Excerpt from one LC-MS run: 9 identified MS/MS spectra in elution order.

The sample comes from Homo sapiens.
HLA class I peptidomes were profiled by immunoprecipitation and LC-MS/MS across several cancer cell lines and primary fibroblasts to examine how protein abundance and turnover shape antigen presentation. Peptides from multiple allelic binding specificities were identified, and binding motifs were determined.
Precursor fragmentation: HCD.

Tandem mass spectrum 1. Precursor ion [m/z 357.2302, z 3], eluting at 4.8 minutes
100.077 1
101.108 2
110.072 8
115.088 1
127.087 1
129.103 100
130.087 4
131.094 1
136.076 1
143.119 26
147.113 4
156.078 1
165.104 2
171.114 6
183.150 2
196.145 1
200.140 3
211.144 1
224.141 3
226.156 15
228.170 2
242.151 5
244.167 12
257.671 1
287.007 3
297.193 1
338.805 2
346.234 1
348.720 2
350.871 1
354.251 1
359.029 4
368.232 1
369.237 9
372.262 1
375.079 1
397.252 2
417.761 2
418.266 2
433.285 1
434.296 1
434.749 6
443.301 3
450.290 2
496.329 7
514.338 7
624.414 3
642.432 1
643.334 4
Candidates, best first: {"TVRAKAAKPK": "90%"}
Interpreted peaks: 147.113 (y1), 244.167 (y2), 372.262 (y3), 443.301 (y4), 514.338 (y5), 257.671 (y5++), 642.432 (y6), 129.103 (y1-H2O), 130.087 (y1-NH3), 226.156 (y2-H2O), 354.251 (y3-H2O), 348.720 (y7-NH3++), 101.108 (imm K)

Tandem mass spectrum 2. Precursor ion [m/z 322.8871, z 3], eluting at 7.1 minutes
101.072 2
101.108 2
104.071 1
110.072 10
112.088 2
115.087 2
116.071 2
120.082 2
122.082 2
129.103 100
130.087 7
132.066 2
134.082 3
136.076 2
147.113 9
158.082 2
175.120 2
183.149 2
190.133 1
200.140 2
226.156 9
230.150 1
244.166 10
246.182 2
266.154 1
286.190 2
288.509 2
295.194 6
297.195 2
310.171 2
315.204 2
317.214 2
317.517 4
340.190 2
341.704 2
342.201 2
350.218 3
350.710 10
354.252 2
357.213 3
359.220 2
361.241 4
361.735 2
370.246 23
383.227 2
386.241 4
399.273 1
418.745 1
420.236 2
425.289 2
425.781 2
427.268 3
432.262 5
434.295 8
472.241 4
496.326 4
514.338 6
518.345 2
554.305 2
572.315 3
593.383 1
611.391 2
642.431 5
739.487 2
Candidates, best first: {"VKPKKAAPK": "99%"}
Interpreted peaks: 147.113 (y1), 244.166 (y2), 315.204 (y3), 386.241 (y4), 514.338 (y5), 642.431 (y6), 739.487 (y7), 370.246 (y7++), 434.295 (y8++), 129.103 (y1-H2O), 130.087 (y1-NH3), 226.156 (y2-H2O), 297.195 (y3-H2O), 361.735 (y7-NH3++), 425.781 (y8-NH3++), 317.214 (precursor-NH3+++), 354.252 (internal KPK), 399.273 (internal KKAA), 425.289 (internal PKKA), 496.326 (internal PKKAA), 593.383 (internal PKKAAP), 101.108 (imm K)

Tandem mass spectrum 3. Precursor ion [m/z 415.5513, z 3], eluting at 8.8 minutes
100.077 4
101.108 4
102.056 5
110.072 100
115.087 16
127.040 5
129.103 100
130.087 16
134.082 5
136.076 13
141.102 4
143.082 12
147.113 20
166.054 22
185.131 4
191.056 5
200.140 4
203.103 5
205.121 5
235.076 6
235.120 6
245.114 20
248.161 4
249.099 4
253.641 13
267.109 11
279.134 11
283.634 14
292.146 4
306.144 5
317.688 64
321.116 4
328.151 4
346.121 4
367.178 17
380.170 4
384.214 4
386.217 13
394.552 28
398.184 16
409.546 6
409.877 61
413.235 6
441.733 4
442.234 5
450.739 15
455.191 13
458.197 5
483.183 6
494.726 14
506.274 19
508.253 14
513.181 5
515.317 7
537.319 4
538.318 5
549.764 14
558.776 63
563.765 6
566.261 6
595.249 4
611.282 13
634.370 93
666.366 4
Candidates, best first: {"KTDEHPARYK": "99%"}
Interpreted peaks: 147.113 (y1), 537.319 (y4), 634.370 (y5), 317.688 (y5++), 386.217 (y6++), 450.739 (y7++), 508.253 (y8++), 558.776 (y9++), 611.282 (b5), 306.144 (b5++), 129.103 (y1-H2O), 130.087 (y1-NH3), 441.733 (y7-H2O++), 328.151 (b3-NH3), 101.108 (a1), 409.546 (precursor-H2O+++), 409.877 (precursor-NH3+++), 235.120 (internal HP), 249.099 (internal EH-H2O), 267.109 (internal EH), 483.183 (internal TDEH), 102.056 (imm E), 110.072 (imm H), 136.076 (imm Y)

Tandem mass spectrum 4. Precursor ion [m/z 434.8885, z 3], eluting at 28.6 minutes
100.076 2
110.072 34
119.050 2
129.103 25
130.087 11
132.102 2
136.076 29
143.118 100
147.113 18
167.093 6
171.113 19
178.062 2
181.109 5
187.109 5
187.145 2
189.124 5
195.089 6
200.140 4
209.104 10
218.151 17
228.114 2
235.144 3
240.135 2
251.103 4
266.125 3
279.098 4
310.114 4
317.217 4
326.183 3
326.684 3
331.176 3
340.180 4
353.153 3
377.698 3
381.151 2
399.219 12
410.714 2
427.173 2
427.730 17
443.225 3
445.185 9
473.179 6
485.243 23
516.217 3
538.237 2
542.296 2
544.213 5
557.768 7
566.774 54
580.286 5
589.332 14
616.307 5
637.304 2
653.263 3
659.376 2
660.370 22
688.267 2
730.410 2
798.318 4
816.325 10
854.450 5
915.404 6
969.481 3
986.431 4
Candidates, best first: {"AVYDGHAGSQVAK": "99%"}
Interpreted peaks: 147.113 (y1), 218.151 (y2), 317.217 (y3), 589.332 (y6), 660.370 (y7), 399.219 (y8++), 854.450 (y9), 427.730 (y9++), 969.481 (y10), 485.243 (y10++), 566.774 (y11++), 616.307 (y12++), 171.113 (b2), 986.431 (b10), 129.103 (y1-H2O), 130.087 (y1-NH3), 200.140 (y2-H2O), 557.768 (y11-H2O++), 143.118 (a2), 167.093 (internal GH-CO), 181.109 (internal HA-CO), 195.089 (internal GH), 209.104 (internal HA), 251.103 (internal YD-CO), 266.125 (internal GHA), 279.098 (internal YD), 310.114 (internal DGH), 381.151 (internal DGHA), 473.179 (internal YDGH), 110.072 (imm H), 136.076 (imm Y)

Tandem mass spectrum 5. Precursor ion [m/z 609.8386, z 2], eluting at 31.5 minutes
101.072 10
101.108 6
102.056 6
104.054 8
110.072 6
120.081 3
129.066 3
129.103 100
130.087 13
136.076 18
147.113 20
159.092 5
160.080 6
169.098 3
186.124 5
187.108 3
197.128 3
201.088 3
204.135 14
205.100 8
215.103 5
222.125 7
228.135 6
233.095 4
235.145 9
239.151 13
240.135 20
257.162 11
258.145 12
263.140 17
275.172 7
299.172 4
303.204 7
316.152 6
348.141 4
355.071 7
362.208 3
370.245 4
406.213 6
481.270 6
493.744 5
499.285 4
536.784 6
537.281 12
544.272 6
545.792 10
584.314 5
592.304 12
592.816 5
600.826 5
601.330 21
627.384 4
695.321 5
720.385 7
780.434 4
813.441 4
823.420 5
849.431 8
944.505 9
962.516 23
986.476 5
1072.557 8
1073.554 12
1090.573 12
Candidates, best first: {"KQLEKWMQK": "99%"}
Interpreted peaks: 147.113 (y1), 275.172 (y2), 406.213 (y3), 720.385 (y5), 849.431 (y6), 962.516 (y7), 1090.573 (y8), 545.792 (y8++), 257.162 (b2), 370.245 (b3), 499.285 (b4), 627.384 (b5), 944.505 (b7), 1072.557 (b8), 536.784 (b8++), 129.103 (y1-H2O), 130.087 (y1-NH3), 258.145 (y2-NH3), 1073.554 (y8-NH3), 537.281 (y8-NH3++), 239.151 (b2-H2O), 240.135 (b2-NH3), 101.108 (a1), 601.330 (precursor-NH3++), 101.072 (imm Q), 102.056 (imm E), 104.054 (imm M), 159.092 (imm W)

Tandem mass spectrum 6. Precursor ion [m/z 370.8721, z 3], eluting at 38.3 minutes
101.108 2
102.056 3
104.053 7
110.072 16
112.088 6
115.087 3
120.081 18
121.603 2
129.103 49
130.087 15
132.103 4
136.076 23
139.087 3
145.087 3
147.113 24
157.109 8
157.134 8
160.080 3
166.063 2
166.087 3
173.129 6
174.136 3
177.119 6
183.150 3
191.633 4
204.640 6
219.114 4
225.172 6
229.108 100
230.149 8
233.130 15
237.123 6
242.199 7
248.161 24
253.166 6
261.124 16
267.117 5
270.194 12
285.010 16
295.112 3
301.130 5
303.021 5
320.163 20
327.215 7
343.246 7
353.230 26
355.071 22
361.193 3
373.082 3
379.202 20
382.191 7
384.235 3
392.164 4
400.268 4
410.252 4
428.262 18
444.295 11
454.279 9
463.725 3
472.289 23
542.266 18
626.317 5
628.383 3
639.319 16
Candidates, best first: {"RITTPYMTK": "99%"}
Interpreted peaks: 147.113 (y1), 248.161 (y2), 379.202 (y3), 542.266 (y4), 639.319 (y5), 320.163 (y5++), 270.194 (b2), 472.289 (b4), 129.103 (y1-H2O), 130.087 (y1-NH3), 230.149 (y2-H2O), 361.193 (y3-H2O), 253.166 (b2-NH3), 353.230 (b3-H2O), 177.119 (b3-H2O++), 454.279 (b4-H2O), 242.199 (a2), 343.246 (a3), 444.295 (a4), 392.164 (internal PYM), 101.108 (imm K), 104.053 (imm M), 112.088 (imm R-NH3), 136.076 (imm Y)

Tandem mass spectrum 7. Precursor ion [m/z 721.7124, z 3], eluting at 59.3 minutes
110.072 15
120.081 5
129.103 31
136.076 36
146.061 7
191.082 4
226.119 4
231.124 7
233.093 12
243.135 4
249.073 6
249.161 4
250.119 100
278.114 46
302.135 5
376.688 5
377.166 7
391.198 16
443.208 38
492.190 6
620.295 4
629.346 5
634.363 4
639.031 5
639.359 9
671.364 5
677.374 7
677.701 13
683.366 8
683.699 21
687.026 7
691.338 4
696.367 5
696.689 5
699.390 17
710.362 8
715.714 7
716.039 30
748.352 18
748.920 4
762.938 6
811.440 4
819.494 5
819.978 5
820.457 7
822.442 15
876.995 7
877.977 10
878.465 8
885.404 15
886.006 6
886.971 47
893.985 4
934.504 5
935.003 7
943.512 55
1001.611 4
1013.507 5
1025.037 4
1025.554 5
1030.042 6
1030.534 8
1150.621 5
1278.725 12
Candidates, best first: {"NYIEFTRILKHGAKDKDD": "99%"}
Interpreted peaks: 249.073 (y2), 377.166 (y3), 492.190 (y4), 620.295 (y5), 691.338 (y6), 748.352 (y7), 885.404 (y8), 443.208 (y8++), 1013.507 (y9), 748.920 (y13++), 822.442 (y14++), 886.971 (y15++), 943.512 (y16++), 629.346 (y16+++), 1025.037 (y17++), 683.699 (y17+++), 278.114 (b2), 391.198 (b3), 1150.621 (b9), 1278.725 (b10), 893.985 (b15++), 302.135 (y5-NH3++), 877.977 (y15-H2O++), 878.465 (y15-NH3++), 934.504 (y16-H2O++), 935.003 (y16-NH3++), 699.390 (b11-H2O++), 250.119 (a2), 715.714 (precursor-H2O+++), 716.039 (precursor-NH3+++), 243.135 (internal IE), 110.072 (imm H), 120.081 (imm F), 136.076 (imm Y)

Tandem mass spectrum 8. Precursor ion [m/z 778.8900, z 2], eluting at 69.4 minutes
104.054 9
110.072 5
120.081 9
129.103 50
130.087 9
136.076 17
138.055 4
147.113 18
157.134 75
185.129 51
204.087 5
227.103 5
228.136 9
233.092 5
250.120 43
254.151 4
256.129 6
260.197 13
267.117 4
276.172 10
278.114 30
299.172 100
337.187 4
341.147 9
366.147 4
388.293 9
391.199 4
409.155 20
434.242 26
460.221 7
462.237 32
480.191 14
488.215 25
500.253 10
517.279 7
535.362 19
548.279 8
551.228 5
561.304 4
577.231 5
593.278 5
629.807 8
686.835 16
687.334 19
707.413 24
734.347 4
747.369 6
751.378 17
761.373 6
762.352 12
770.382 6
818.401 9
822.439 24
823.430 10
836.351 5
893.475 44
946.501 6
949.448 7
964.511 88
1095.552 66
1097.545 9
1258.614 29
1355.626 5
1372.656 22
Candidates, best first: {"AINYMAADGDFKIK": "90%"}
Interpreted peaks: 147.113 (y1), 260.197 (y2), 388.293 (y3), 535.362 (y4), 707.413 (y6), 822.439 (y7), 893.475 (y8), 964.511 (y9), 1095.552 (y10), 548.279 (y10++), 1258.614 (y11), 629.807 (y11++), 1372.656 (y12), 686.835 (y12++), 185.129 (b2), 299.172 (b3), 462.237 (b4), 593.278 (b5), 129.103 (y1-H2O), 130.087 (y1-NH3), 946.501 (y9-H2O), 1355.626 (y12-NH3), 157.134 (a2), 434.242 (a4), 770.382 (precursor-NH3++), 228.136 (internal IN), 250.120 (internal NY-CO), 276.172 (internal FK), 278.114 (internal NY), 366.147 (internal YMA), 391.199 (internal INY), 409.155 (internal NYM), 480.191 (internal NYMA), 104.054 (imm M), 120.081 (imm F), 136.076 (imm Y), 687.334 (y12++ M+1)

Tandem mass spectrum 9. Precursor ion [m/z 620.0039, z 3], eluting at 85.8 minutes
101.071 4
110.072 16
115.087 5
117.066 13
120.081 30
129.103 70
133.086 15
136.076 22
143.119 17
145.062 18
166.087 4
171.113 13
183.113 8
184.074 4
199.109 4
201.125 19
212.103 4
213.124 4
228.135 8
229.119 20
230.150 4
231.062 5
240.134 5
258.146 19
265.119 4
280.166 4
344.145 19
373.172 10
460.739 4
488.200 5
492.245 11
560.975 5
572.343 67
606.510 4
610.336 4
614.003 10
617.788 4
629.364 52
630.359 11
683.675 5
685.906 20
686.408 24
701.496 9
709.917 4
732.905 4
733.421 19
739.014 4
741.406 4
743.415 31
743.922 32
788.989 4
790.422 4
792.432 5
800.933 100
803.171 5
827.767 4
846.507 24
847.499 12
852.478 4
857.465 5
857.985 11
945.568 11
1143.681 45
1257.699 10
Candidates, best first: {"SGLDDINPTVLLKERST": "99%"}
Interpreted peaks: 492.245 (y4), 733.421 (y6), 846.507 (y7), 945.568 (y8), 1143.681 (y10), 572.343 (y10++), 629.364 (y11++), 685.906 (y12++), 743.415 (y13++), 800.933 (y14++), 857.465 (y15++), 145.062 (b2), 258.146 (b3), 373.172 (b4), 488.200 (b5), 240.134 (b3-H2O), 117.066 (a2), 230.150 (a3), 614.003 (precursor-H2O+++), 143.119 (internal GL-CO), 171.113 (internal GL), 183.113 (internal TV-H2O), 199.109 (internal PT), 201.125 (internal TV), 212.103 (internal NP), 228.135 (internal IN), 229.119 (internal LD), 231.062 (internal DD), 344.145 (internal LDD), 686.408 (y12++ M+1), 743.922 (y13++ M+1)